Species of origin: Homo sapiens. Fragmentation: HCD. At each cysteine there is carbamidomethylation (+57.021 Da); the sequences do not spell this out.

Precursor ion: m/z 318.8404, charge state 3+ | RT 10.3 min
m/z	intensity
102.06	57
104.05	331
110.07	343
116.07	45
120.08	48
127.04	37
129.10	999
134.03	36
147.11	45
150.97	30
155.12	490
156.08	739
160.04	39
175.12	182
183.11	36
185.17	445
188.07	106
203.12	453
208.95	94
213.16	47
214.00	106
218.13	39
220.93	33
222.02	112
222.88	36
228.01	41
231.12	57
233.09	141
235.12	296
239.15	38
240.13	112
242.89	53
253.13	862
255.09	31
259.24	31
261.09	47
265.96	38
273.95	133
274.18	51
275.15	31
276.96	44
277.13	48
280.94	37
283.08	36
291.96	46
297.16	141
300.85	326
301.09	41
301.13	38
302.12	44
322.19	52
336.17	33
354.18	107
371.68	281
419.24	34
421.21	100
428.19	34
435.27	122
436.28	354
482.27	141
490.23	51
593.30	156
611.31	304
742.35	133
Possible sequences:
1) LVMEKTPH: 0.99
Monoisotopic mass: 953.5004 Da
Mass error: -1.1 ppm
Bonds covered: 7 of 7
Protein match: Isoaspartyl peptidase/L-asparaginase (ASRGL1, Q7L266)
Order not fixed by the main ion series: none
Peaks accounted for: 102.06 -> immonium E; 104.05 -> immonium M; 110.07 -> immonium H; 156.08 -> y_1; 185.17 -> a_2; 203.12 -> int. VM-CO; 213.16 -> b_2; 231.12 -> int. VM; 233.09 -> int. ME-CO; 235.12 -> y_2-H2O; 253.13 -> y_2; 261.09 -> int. ME; 297.16 -> y_5-H2O++; 336.17 -> y_3-H2O; 354.18 -> y_3; 371.68 -> y_6++; 421.21 -> y_7++; 482.27 -> y_4; 490.23 -> int. MEKT; 593.30 -> y_5-H2O; 611.31 -> y_5; 742.35 -> y_6